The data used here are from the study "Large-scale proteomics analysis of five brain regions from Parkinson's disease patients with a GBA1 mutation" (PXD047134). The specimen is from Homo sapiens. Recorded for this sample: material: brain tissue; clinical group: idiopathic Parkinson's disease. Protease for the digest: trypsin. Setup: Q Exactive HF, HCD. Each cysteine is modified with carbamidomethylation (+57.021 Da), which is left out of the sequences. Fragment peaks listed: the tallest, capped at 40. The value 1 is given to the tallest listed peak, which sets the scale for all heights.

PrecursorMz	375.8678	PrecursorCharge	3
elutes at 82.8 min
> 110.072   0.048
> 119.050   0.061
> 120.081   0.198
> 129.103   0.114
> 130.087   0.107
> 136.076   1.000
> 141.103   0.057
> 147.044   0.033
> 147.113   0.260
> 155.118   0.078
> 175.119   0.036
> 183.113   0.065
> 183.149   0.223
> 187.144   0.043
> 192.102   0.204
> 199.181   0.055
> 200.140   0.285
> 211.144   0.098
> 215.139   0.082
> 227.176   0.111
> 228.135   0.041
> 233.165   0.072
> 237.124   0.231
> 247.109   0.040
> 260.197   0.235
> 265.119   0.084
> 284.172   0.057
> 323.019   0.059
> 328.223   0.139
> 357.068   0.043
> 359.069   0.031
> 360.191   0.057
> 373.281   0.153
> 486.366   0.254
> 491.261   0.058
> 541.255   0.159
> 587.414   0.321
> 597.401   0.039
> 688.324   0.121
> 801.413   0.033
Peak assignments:
y1	147.113
y2	284.172
y4	541.255
y5	688.324
y6	801.413
b2	228.135
y1-H2O	129.103
y1-NH3	130.087
a2	200.140
immonium H	110.072
immonium F	120.081
What it could be:
- NIPIFPCHK, probability 0.99
PTMs: only the fixed ones
Formula: C52H80N14O12S
Theoretical neutral mass: 1124.5801 Da
Error: +1.3 ppm
Share of listed intensity explained: 26%
Backbone bonds with an ion: 6 of 8
Measured neutral mass: 1124.582 Da
Order not fixed by the main ion series: N1-I2, P6-C7